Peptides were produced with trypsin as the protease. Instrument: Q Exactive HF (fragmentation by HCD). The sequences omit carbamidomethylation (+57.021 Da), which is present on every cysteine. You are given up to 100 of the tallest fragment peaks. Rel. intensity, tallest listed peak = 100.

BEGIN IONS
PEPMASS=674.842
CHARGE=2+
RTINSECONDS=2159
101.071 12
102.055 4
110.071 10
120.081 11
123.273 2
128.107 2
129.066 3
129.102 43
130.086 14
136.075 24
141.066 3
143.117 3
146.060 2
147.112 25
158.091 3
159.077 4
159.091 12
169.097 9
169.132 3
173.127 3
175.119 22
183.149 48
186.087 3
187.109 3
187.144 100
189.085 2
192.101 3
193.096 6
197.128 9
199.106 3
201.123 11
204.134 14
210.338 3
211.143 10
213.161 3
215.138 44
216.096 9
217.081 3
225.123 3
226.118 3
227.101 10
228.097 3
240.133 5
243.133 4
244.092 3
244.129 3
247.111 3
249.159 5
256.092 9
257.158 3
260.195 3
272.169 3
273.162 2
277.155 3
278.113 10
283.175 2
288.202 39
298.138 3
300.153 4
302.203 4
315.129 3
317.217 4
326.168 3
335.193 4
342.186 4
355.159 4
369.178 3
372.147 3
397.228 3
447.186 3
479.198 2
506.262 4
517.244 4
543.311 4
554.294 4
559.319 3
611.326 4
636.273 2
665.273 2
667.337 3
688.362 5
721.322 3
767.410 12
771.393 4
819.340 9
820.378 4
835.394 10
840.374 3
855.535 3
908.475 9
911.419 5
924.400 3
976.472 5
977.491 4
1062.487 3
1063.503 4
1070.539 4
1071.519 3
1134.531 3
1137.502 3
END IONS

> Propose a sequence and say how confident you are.
TLADIM(ox)ENQLGK [0.99]

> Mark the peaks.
{"a2": 187.144, "b2": 215.138, "y1-18": 129.102, "y1": 147.112, "y1-17": 130.086, "y2": 204.134, "immonium Q": 101.071, "y7": 835.394, "b2-18": 197.128, "y6": 688.362, "y9": 1063.503, "y10-64": 1070.539, "y3": 317.217, "immonium E": 102.055, "y7-64": 771.393, "internal LAD": 300.153, "y10": 1134.531, "y2-17": 187.109, "y5": 559.319}